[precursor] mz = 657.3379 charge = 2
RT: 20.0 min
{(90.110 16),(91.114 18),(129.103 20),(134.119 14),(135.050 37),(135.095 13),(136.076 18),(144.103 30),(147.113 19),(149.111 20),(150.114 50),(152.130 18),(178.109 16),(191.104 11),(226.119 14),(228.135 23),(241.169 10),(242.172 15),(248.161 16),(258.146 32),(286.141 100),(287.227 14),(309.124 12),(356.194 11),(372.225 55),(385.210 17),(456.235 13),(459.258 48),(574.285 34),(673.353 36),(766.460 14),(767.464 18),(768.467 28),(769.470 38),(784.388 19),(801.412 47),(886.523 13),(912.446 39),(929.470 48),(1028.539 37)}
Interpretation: DGIVQQVDSPQK
Match probability: 0.99
Molecular formula: C55H92N16O21; Monoisotopic mass: 1312.6623 Da; Precursor mass error: -0.8 ppm; Explained intensity: 58%; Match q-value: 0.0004; Measured neutral mass: 1312.661 Da; Residues whose order the peaks leave open: D1-I3, P10-Q11
Annotated peaks:
ion	m/z
y1-H2O	129.103
y1	147.113
PQ internal	226.119
VQ internal	228.135
a3	258.146
b3	286.141
VQQ internal	356.194
y3	372.225
b4	385.210
y8-H2O++	456.235
y4	459.258
y5	574.285
y6	673.353
y7-NH3	784.388
y7	801.412
y8-NH3	912.446
y8	929.470
y9	1028.539

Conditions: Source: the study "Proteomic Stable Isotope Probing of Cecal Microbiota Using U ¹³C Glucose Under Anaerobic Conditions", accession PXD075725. The protein sample was treated with trypsin for digestion. The instrument was Orbitrap Fusion Lumos, and the fragmentation method was HCD.